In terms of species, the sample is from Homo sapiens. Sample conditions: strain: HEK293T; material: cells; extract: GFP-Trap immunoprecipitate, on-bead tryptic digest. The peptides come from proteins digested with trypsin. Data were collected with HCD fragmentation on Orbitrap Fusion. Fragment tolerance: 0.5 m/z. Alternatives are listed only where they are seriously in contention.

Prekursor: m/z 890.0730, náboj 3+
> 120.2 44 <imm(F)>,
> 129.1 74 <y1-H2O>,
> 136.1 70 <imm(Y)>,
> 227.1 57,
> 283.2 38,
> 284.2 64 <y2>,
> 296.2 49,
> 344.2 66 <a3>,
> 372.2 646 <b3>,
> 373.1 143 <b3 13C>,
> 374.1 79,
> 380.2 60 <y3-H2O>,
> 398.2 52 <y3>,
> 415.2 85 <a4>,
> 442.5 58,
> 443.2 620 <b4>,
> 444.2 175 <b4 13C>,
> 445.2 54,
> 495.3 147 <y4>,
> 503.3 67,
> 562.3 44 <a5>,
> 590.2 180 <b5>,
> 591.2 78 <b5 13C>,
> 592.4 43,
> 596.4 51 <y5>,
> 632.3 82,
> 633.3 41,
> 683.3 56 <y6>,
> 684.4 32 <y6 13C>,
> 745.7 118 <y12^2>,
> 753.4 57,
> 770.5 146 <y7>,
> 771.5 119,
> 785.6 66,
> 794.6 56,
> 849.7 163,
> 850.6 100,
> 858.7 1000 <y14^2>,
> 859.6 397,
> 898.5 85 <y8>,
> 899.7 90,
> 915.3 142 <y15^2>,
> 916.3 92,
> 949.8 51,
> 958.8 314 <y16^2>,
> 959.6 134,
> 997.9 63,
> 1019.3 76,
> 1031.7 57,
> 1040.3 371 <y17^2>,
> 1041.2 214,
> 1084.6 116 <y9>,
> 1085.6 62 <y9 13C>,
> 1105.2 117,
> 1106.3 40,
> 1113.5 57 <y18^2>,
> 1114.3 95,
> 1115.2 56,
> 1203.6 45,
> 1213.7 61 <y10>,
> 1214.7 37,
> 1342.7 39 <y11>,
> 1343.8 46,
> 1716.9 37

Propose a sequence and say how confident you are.
(pyro)-QEMAFYSLPEFEEWKSSTPNHK (confident, 99%)

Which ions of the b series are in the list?
b3, b4 and b5.

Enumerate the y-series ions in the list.
y2, y3, y4, y5, y6, y7, y8, y9, y10, y11, y12, y14, y15, y16, y17 and y18.